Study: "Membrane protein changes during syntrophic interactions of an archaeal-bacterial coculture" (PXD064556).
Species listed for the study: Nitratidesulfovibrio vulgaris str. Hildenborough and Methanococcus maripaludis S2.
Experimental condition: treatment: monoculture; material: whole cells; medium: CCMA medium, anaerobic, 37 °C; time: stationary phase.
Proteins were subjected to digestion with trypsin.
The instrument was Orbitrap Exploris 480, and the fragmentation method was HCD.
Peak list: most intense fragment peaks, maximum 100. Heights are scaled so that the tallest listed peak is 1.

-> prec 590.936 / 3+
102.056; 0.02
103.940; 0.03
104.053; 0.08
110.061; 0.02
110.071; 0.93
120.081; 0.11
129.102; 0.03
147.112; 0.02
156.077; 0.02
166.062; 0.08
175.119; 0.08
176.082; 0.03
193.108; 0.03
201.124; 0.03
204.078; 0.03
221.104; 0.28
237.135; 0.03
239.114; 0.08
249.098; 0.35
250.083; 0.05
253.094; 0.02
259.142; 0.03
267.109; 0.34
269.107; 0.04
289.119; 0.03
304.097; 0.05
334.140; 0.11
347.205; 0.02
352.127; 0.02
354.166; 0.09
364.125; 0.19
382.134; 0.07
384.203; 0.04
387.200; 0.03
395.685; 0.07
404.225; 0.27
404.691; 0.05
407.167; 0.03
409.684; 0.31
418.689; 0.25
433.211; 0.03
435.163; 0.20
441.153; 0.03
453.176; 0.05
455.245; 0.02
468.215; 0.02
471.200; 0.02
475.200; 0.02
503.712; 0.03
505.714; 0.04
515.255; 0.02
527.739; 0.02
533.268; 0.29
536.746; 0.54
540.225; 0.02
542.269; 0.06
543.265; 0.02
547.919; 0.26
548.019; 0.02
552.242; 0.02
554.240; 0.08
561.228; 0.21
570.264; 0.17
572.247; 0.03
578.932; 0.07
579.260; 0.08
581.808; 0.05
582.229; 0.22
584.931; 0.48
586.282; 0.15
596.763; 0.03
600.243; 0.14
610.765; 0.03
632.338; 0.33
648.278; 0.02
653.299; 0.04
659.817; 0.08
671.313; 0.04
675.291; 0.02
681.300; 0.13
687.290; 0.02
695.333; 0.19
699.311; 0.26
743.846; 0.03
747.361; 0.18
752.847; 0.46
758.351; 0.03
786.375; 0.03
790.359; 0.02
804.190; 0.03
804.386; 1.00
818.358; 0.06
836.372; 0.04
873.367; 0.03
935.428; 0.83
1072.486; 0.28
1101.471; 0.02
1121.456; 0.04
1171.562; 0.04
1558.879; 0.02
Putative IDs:
* EHDAFVHMGDVEGATR: 0.99
Modified residues: none; Chemical formula: C74H111N23O26S; Theoretical neutral mass: 1769.7791 Da; Backbone bonds with an ion: 14 of 15; Species: Methanococcus maripaludis
Explained peaks:
175.12  y1
347.21  y3
404.23  y4
533.27  y5
632.34  y6
747.36  y7
804.39  y8
935.43  y9
468.22  y9^2
1072.49  y10
536.75  y10^2
1171.56  y11
586.28  y11^2
659.82  y12^2
695.33  y13^2
752.85  y14^2
547.92  y15^3
267.11  b2
382.13  b3
453.18  b4
600.24  b5
699.31  b6
836.37  b7
418.69  b7^2
259.14  y2-NH3
387.20  y4-NH3
515.26  y5-H2O
786.38  y8-H2O
527.74  y10-H2O^2
743.85  y14-H2O^2
249.10  b2-H2O
364.13  b3-H2O
435.16  b4-H2O
582.23  b5-H2O
681.30  b6-H2O
818.36  b7-H2O
409.68  b7-H2O^2
475.20  b8-H2O^2
503.71  b9-H2O^2
1121.46  b10-H2O
561.23  b10-H2O^2
610.77  b11-H2O^2
102.06  a1
239.11  a2
572.25  a5
671.31  a6
584.93  p-H2O^3
237.14  int. VH
253.09  int. HD
269.11  int. HM
304.10  int. MGD
334.14  int. DAF
384.20  int. FVH
433.21  int. DAFV
441.15  int. HMGD
471.20  int. HDAF
104.05  M immonium
110.07  H immonium
120.08  F immonium